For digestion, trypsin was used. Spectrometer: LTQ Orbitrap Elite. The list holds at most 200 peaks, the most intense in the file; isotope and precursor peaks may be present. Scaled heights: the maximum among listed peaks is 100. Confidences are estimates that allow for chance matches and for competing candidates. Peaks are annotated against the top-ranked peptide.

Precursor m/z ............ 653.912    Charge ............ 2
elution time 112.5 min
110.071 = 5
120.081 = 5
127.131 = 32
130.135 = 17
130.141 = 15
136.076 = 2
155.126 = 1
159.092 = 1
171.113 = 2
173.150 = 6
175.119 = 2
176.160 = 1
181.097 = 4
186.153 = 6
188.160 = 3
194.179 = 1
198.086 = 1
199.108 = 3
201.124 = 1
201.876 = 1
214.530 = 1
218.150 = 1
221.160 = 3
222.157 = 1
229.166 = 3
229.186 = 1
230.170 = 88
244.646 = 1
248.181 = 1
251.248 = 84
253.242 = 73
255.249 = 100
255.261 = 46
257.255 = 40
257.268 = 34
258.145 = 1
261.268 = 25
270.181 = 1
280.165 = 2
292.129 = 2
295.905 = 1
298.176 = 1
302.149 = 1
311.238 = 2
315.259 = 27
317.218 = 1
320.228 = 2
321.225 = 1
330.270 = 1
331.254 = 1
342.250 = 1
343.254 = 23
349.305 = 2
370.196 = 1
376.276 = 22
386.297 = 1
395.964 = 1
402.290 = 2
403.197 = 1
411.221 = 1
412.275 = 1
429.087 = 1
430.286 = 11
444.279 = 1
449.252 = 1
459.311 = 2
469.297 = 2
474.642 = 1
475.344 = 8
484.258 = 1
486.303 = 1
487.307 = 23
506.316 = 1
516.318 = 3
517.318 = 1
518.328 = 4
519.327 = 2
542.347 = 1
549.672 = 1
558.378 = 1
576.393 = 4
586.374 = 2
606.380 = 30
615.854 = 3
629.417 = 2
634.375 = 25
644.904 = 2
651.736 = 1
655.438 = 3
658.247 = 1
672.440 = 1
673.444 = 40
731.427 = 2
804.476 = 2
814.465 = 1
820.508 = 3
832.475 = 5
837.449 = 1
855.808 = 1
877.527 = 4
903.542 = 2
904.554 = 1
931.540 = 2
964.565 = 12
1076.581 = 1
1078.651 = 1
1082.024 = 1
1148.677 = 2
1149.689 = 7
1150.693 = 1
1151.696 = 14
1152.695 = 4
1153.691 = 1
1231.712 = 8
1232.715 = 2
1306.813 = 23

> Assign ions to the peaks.
120.081 = imm(F) | 127.131 = tag reporter | 130.135 = tag reporter | 130.141 = tag reporter | 230.170 = tag ion | 280.165 = int PTV-H2O | 292.129 = int SGF | 298.176 = int PTV | 302.149 = int GFP | 315.259 = a1 | 343.254 = b1 | 376.276 = y1 | 402.290 = a2 | 403.197 = int GFPT | 412.275 = b2-H2O | 430.286 = b2 | 459.311 = a3 | 469.297 = b3-H2O | 475.344 = y2 | 487.307 = b3 | 558.378 = y3-H2O | 576.393 = y3 | 606.380 = a4 | 634.375 = b4 | 644.904 = precursor-H2O 2+ | 673.444 = y4 | 731.427 = b5 | 804.476 = a6 | 814.465 = b6-H2O | 820.508 = y5 | 832.475 = b6 | 877.527 = y6 | 931.540 = b7 | 964.565 = y7 | 1306.813 = precursor

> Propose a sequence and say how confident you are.
(+229.16)-ISGFPTVK(+229.16)
Estimated confidence: secure, 99%

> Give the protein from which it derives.
Protein disulfide isomerase family A, member 5 (A0A3Q2GQW5), residues 192 to 199; the same sequence is also encoded elsewhere (other genes: 1).

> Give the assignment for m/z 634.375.
m/z 634.375 represents b4, namely the first 4 residues (ISGF), charge 1+.